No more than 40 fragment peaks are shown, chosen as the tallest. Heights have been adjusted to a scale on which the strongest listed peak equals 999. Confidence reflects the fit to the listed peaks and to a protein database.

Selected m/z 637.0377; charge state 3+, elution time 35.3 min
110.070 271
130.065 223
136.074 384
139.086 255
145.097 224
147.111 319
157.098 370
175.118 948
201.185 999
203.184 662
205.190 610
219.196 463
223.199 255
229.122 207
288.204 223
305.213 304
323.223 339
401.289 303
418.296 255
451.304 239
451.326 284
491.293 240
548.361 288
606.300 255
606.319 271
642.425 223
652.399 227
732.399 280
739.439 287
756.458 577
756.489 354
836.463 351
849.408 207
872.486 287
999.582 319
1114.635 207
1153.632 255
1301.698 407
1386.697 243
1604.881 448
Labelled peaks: 175.118 is y1 +R, 288.204 is y2 +L, 401.289 is y3 +I, 642.425 is y5 +LQ, 756.458 is y6 +N, 652.399 is y8(2+) +K[iTRAQ8plex]D, 491.293 is b1 +[iTRAQ8plex]-W, 606.319 is b2 +D, 1153.632 is b4 +K[iTRAQ8plex]D, 739.439 is y6-NH3, 1604.881 is b8-NH3, 305.213 is cleaved tag
Candidate sequences:
* [iTRAQ8plex]-WDK[iTRAQ8plex]DNLQILR - 99%
Formula: C72[13C]14H141N23[15N]2O23 | Calculated monoisotopic mass: 1908.1043 Da | Precursor mass error: -6.8 ppm | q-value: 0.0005 | Species: Felis catus | Observed mass: 1908.091 Da

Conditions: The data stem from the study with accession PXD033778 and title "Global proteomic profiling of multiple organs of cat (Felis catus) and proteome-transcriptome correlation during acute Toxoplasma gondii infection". The sample analysed here came from Felis catus. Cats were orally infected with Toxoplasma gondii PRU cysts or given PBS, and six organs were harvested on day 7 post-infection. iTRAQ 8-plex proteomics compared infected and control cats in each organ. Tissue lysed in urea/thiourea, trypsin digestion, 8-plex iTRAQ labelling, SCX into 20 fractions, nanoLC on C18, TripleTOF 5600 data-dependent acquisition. Sample details: time: 7 days post-infection. Digestion of the proteins employed trypsin. Spectrometer: TripleTOF 5600.